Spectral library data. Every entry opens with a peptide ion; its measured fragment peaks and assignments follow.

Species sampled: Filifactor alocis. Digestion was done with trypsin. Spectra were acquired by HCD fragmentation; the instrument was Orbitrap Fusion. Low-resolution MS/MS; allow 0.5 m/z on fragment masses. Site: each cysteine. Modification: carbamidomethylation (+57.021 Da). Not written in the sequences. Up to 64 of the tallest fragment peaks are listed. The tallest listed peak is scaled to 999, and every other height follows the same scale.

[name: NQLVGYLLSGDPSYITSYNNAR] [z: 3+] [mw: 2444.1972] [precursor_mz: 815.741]
# Peak m/z	relative abundance	ion
167.00	71
185.03	144
226.06	87	b2-NH3
243.03	344	b2
249.14	74
277.32	47
330.18	78
333.99	123
339.13	113	b3-NH3
348.13	45
356.10	545	b3
357.08	69	b3 M+1
373.11	96
395.09	49
424.17	57
433.22	63
455.30	92	b4
461.22	53
474.26	194	y4
607.27	48
614.23	55
634.37	75	y11-H2O 2+
637.28	209	y5
638.17	68	y5 M+1
641.57	71
643.45	326	y11 2+
658.47	167
659.36	59
673.21	59	b13 2+
675.05	194
676.03	60
724.25	386	y6
725.23	176	y6 M+1
726.44	50
734.31	60
771.35	57	b7-NH3
788.32	182	b7
789.45	59	b7 M+1
801.30	49
807.32	57	y7-H2O
825.30	999	y7
826.26	479	y7 M+1
827.33	109
856.46	46
884.36	82	b8-NH3
901.39	118	b8
902.41	68	b8 M+1
938.30	437	y8
939.33	264	y8 M+1
1046.54	46
1101.40	166	y9
1102.59	112	y9 M+1
1130.14	53
1160.46	90	b11
1188.44	159	y10
1189.60	128	y10 M+1
1267.43	46	y11-H2O
1268.49	77	y11-NH3
1285.48	364	y11
1286.57	209	y11 M+1
1287.59	67
1327.33	83
1457.54	63	y13
1545.61	80
ID confidence: 99%